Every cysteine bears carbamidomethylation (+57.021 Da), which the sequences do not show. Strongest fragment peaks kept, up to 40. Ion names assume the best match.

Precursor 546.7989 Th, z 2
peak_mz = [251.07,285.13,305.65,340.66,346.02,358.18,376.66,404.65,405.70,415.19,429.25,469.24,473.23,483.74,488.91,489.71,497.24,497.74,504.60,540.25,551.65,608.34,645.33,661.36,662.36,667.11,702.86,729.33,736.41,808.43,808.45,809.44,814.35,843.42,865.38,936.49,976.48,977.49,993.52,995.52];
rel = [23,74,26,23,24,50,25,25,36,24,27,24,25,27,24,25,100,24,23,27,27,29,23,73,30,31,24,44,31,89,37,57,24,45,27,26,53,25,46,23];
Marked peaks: b3 at 285.13 | y3 at 358.18 | y6(2+) at 404.65 | b4-NH3 at 415.19 | y7(2+) at 469.24 | y8(2+) at 497.24 | y5 at 661.36 | y5 13C at 662.36 | y6 at 808.43 | b7-H2O at 814.35 | y7 at 936.49 | y8 at 993.52
Leading candidate: VGQFFRPNK, probability 0.98
Mods: none
Theoretical neutral mass: 1091.5876 Da
Precursor mass error: -4.0 ppm
Explained intensity: 41%
Residues the ladder does not order: F5-R6, P7-K9

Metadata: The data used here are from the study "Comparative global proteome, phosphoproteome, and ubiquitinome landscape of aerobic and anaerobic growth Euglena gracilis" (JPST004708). This sample is of Euglena gracilis origin. The sample: strain: NIES-48; material: cells; treatment: aerobic; medium: nitrogen-free modified Cramer-Myers medium pH 3.5; extract: K-epsilon-GG ubiquitin remnant peptide enrichment; method: timsTOF HT, 60 min gradient, DDA. Cleavage enzyme: trypsin. The fragment scans are low resolution (about ±0.5 m/z).